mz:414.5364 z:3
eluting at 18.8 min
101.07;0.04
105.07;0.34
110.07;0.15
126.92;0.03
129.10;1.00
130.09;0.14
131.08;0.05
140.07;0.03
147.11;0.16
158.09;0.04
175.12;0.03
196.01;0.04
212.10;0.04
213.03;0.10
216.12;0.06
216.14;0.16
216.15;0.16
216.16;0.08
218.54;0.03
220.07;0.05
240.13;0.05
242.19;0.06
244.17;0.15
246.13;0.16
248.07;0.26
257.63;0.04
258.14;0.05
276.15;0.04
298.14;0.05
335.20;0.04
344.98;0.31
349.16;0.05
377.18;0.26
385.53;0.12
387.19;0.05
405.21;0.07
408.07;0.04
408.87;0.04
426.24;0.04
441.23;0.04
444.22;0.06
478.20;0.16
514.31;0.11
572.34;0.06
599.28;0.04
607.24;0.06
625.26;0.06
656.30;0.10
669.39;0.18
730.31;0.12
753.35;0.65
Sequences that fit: {"SC[Carbamidomethyl]IKPGGHEEK": "secure"}
PTMs: carbamidomethylation on C2; Mass error: +0.3 ppm; Precursor neutral mass: 1240.587 Da
Assigned peaks: y1-H2O at 129.10; y7 at 753.35; y7^2 at 377.18; b2 at 248.07; y1 at 147.11; int(PGGHE) at 478.20; H immonium at 110.07; y1-NH3 at 130.09; y10^3 at 385.53; y6 at 656.30; int(PGGHEE) at 607.24; y3-H2O at 387.19; a2 at 220.07; int(PGGH) at 349.16; y2-H2O at 258.14; y5 at 599.28; y8^2 at 441.23; int(PGG) at 212.10; y2 at 276.15

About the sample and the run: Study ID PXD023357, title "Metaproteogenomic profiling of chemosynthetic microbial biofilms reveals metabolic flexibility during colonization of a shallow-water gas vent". The sample: organism: microbial mat metagenome (Epsilon- and Gammaproteobacteria); material: filamentous microbial biofilm; setting: shallow-water marine gas vent, about 3 m depth; extract: total protein, Laemmli buffer and urea, in-gel trypsin digest; method: label-free nanoLC-MS/MS, C18, Q Exactive HF, data-dependent acquisition. Proteins were proteolysed with trypsin.